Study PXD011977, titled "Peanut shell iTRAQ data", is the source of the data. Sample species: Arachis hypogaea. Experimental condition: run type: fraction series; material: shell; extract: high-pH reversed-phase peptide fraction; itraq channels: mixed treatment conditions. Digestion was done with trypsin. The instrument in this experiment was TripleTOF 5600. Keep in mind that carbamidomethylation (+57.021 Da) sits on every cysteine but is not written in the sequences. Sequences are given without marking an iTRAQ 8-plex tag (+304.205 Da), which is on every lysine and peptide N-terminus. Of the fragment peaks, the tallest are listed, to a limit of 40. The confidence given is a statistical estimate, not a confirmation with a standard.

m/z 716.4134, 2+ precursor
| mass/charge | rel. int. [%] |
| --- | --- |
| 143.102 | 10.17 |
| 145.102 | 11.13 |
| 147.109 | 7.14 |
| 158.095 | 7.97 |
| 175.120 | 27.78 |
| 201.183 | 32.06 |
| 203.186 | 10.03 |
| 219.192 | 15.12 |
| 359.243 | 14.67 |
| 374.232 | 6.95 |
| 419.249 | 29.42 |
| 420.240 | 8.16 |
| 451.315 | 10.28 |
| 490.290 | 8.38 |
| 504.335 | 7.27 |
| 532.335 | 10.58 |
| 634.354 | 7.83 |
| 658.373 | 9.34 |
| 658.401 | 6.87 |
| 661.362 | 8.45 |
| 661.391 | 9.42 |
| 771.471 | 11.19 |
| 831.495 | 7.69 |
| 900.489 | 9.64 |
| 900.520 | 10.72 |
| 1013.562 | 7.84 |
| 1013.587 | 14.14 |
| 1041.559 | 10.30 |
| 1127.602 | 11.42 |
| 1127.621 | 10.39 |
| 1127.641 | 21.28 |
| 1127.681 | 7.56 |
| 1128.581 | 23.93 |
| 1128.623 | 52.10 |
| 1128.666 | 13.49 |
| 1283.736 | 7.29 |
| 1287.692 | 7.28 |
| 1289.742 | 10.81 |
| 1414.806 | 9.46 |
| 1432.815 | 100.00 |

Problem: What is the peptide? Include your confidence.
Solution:
- NIELGLEALR	0.99

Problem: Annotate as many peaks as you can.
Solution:
- 175.12: y1
- 359.24: y3
- 658.40: y6
- 771.47: y7
- 900.52: y8
- 1013.59: y9
- 419.25: b1
- 532.34: b2
- 661.39: b3
- 831.50: b5
- 158.10: y1-NH3
- 1127.62: b8-NH3
- 504.34: a2

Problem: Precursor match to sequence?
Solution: By calculation the m/z is 716.4273, which means an error of -19.4 ppm.